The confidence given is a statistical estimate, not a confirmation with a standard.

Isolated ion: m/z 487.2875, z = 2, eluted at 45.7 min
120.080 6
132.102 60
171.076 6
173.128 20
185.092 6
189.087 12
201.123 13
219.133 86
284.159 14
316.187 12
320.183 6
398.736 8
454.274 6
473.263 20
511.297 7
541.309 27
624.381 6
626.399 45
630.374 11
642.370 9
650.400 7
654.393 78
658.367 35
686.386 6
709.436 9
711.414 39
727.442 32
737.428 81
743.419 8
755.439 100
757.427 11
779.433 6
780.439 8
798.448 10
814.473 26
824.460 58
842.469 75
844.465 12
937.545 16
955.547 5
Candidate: SPRISLTSL (near certain, 99%)
Protein match: SH3KBP1-binding protein 1 (SHKBP1, Q8TBC3)
Neutral mass: 972.560 Da
Residues the ladder does not order: S1-P2, R3-I4
Fragment matches:
y1	132.102
internal-TS-H2O	171.076
b2	185.092
internal-TS	189.087
y2-H2O	201.123
y2	219.133
y3	320.183
b4	454.274
b5	541.309
a6	626.399
b6	654.393
a7	727.442
b7-H2O	737.428
b7	755.439
a8	814.473
b8-H2O	824.460
b8	842.469

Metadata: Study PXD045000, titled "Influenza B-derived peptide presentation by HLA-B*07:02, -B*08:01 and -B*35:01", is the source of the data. Sample origin: Homo sapiens. Experimental condition: strain: C1R.B*07:02; material: B-lymphoblastoid cells; genotype: transfected with HLA-B*07:02; treatment: uninfected; extract: HLA class I peptides immunopurified with W6/32 antibody; fraction: pool 2. The workflow contained no protease digestion step. Source instrument: Q Exactive.